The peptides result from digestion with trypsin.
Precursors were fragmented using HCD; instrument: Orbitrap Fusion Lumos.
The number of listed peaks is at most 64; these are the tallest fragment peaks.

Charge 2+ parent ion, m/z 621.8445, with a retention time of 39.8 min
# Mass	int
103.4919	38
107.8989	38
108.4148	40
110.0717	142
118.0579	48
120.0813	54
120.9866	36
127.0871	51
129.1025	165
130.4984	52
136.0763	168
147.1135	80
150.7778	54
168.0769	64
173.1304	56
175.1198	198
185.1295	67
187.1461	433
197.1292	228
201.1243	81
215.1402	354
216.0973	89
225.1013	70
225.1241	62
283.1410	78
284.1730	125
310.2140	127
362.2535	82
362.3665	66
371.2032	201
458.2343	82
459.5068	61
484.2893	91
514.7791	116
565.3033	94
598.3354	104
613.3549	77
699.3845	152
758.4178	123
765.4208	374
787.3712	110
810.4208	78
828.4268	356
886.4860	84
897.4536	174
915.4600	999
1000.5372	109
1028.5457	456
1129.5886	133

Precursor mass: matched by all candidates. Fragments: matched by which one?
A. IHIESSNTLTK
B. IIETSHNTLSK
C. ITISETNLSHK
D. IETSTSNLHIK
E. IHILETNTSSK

C
Compare the matched b and y ions: 3 for A, 4 for B, 14 for C, 4 for D and 3 for E.

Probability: 99%
What each peak is: 110.0717 Imm-H | 129.1025 y1-H2O | 147.1135 y1 | 173.1304 int IS-CO | 187.1461 a2 | 197.1292 b2-H2O | 201.1243 int IS | 215.1402 b2 | 216.0973 int TN | 225.1013 int SH | 284.1730 y2 | 310.2140 b3-H2O | 371.2032 y3 | 458.2343 y8++ | 484.2893 y4 | 514.7791 y9++ | 565.3033 y10++ | 598.3354 y5 | 699.3845 y6 | 810.4208 y7-H2O | 828.4268 y7 | 897.4536 y8-H2O | 915.4600 y8 | 1028.5457 y9 | 1129.5886 y10